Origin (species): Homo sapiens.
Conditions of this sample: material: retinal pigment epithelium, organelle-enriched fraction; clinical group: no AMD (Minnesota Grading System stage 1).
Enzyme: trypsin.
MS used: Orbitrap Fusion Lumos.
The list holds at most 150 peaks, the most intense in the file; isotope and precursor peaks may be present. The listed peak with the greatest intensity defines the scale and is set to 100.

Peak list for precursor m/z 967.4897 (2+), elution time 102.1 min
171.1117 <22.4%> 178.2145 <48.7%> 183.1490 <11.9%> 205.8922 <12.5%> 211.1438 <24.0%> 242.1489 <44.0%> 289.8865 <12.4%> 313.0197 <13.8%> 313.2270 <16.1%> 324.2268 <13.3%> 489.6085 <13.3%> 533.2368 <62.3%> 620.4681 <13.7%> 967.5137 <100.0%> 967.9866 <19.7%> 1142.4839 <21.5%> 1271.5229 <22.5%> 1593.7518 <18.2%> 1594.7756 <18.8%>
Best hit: IGAVPLIQGEYM(ox)IPC(cam)EK (strong, 90%)
Elemental formula: C86H140N20O26S2
Calculated monoisotopic mass: 1932.9689 Da
Error: -2.1 ppm
Backbone bonds with an ion: 5 of 16
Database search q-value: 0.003
Assigned peaks:
y4 533.2368
y9 1142.4839
y13 1593.7518
b2 171.1117
b3 242.1489
internal PL-CO 183.1490
internal PL 211.1438
internal PLI 324.2268